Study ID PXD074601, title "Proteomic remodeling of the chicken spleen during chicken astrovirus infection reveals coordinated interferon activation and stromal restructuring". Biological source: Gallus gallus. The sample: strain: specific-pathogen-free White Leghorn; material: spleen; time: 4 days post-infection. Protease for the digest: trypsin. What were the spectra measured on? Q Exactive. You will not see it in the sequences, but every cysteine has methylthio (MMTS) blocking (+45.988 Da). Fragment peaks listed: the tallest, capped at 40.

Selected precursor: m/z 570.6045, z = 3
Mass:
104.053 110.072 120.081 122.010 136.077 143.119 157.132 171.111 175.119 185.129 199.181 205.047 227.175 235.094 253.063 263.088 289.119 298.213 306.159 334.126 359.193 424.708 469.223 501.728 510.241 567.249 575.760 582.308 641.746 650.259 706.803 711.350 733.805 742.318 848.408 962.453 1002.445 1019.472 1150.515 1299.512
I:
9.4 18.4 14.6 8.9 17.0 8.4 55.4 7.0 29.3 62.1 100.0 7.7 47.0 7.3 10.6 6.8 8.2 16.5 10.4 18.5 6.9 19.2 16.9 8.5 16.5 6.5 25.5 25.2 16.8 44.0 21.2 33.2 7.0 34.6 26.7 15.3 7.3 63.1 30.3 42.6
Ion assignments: y1 175.119; y2 306.159; y3 469.223; y4 582.308; y5 711.350; y6 848.408; y6²⁺ 424.708; y7 962.453; y8 1019.472; y8²⁺ 510.241; y9 1150.515; y9²⁺ 575.760; y10 1299.512; y10²⁺ 650.259; y11²⁺ 706.803; y12²⁺ 742.318; b2 227.175; b3 298.213; y8-NH3 1002.445; y8-NH3²⁺ 501.728; y9-NH3²⁺ 567.249; y10-NH3²⁺ 641.746; y12-NH3²⁺ 733.805; a2 199.181; internal LA-CO 157.132; internal LA 185.129; internal LC-CO 235.094; internal LC 263.088; internal ALC 334.126; immonium M 104.053; immonium H 110.072; immonium Y 136.077
First choice: ILALCMGNHELYMR
Confidence: very high, 99%
Modifications: only the fixed ones
Elemental formula: C73H120N20O19S4
Intensity explained: 92%
Backbone bonds with an ion: 12 of 13
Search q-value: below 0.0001
Precursor neutral mass: 1708.792 Da